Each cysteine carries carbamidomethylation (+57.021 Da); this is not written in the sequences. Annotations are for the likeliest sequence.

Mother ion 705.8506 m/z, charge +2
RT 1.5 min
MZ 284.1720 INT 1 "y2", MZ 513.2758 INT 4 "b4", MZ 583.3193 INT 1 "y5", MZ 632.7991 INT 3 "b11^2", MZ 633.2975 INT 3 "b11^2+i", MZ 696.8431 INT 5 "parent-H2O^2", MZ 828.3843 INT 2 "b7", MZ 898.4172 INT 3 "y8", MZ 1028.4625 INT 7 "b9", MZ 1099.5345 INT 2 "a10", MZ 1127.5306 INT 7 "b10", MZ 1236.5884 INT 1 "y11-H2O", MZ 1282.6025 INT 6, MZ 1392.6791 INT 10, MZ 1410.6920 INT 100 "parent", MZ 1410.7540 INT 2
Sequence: RLQDGEEAEVHK
Chance of being right: 90%
PTMs: none
Chemical formula: C58H95N19O22
Theoretical neutral mass: 1409.6899 Da
Cleavages seen: 5 of 11
Order not fixed by the main ion series: R1-D4, G5-E7, A8-E9

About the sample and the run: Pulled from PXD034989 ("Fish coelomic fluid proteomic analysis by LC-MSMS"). Digestion enzyme: trypsin. MS used: timsTOF Pro.